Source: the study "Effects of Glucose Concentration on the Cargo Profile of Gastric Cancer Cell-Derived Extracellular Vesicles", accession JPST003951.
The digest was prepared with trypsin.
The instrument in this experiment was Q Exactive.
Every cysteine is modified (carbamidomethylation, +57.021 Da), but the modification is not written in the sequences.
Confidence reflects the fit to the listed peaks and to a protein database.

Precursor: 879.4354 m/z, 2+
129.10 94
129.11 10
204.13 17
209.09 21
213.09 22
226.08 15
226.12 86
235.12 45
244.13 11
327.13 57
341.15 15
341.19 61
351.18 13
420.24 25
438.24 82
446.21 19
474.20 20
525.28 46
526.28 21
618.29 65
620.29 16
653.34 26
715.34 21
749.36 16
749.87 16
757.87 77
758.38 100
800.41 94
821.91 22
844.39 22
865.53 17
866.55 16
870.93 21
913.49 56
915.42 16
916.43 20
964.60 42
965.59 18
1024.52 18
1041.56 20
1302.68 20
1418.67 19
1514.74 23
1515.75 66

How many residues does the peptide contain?
15 amino acid residues.

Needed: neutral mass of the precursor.
Subtract 1.00728 from the m/z and multiply the result by 2: 1756.856 Da.

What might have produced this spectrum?
#1 DKPDNFQLFQSPHGK - firm

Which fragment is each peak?
m/z 758.38: y13^2+ isotope
m/z 129.10: y1-18
m/z 800.41: y7
m/z 226.12: b2-18
m/z 438.24: y4
m/z 757.87: y13^2+
m/z 341.19: y3
m/z 327.13: int PDN
m/z 913.49: y8
m/z 525.28: y5
m/z 235.12: int PH
m/z 653.34: y6
m/z 420.24: y4-18
m/z 1514.74: y13
m/z 821.91: y14^2+
m/z 213.09: int PD
m/z 870.93: precursor-17^2+
m/z 715.34: int PDNFQL
m/z 1302.68: y11
m/z 474.20: int PDNF
m/z 1041.56: y9
m/z 1024.52: y9-17
m/z 204.13: y2
m/z 749.87: y13-17^2+ isotope
m/z 749.36: y13-17^2+
m/z 244.13: b2

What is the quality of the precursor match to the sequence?
m/z calculated: 879.4339. Resulting error: +1.7 ppm.

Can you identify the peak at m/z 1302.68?
m/z 1302.68 is labelled y11, which refers to the last 11 residues (NFQLFQSPHGK), charge 1+.

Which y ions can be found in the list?
y2, y3, y4, y5, y6, y7, y8, y9, y11, y13 and y14.